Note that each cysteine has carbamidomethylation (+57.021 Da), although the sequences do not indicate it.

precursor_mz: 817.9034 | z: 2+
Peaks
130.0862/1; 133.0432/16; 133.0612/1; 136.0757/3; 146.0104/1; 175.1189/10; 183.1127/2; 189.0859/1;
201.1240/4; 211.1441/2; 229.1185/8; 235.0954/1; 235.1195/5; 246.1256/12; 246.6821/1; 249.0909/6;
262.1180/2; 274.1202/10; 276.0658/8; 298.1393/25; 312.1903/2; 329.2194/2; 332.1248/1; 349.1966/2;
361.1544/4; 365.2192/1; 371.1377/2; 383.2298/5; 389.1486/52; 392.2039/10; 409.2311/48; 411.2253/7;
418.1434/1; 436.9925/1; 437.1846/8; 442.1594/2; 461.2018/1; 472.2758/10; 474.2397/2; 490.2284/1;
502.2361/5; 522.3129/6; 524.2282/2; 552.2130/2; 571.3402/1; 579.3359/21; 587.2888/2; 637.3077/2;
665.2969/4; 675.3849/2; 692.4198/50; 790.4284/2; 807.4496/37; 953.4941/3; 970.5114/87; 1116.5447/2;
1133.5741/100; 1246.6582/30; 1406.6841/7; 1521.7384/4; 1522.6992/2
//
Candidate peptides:
  LDCLYYDLGLPHR	0.99
Calculated monoisotopic mass: 1633.7923 Da
Explained intensity: 86%
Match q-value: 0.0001
Stretches of unproven order: L1-D2, P11-H12
Interpreted peaks:
| m/z | ion |
|---|---|
| 133.0432 | immonium C(cam) |
| 136.0757 | immonium Y |
| 175.1189 | y1 |
| 201.1240 | a2 |
| 211.1441 | int LP |
| 229.1185 | b2 |
| 235.1195 | int PH |
| 246.1256 | int CL-CO |
| 274.1202 | int CL |
| 276.0658 | int DC |
| 361.1544 | a3 |
| 371.1377 | b3-H2O |
| 389.1486 | b3 |
| 392.2039 | y3-NH3 |
| 409.2311 | y3 |
| 437.1846 | int CLY |
| 442.1594 | int YYD |
| 474.2397 | a4 |
| 502.2361 | b4 |
| 522.3129 | y4 |
| 552.2130 | int DCLY |
| 579.3359 | y5 |
| 665.2969 | b5 |
| 692.4198 | y6 |
| 790.4284 | y7-NH3 |
| 807.4496 | y7 |
| 970.5114 | y8 |
| 1116.5447 | y9-NH3 |
| 1133.5741 | y9 |
| 1246.6582 | y10 |
| 1406.6841 | y11 |

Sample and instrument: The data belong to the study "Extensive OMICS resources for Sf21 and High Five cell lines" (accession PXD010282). Organisms in this study: Spodoptera frugiperda and Trichoplusia ni. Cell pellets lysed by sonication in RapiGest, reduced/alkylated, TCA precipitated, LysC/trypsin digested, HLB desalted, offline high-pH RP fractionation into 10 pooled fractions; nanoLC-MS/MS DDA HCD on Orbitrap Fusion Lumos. The sample: strain: High Five; material: cells; extract: tryptic peptides, high pH reversed-phase prefractionated; method: MaxQuant Andromeda peak list, HCD FTMS. Proteins were cut into peptides with trypsin. Fragment m/z values are singly charged equivalents where a charge could be assigned, and as recorded otherwise.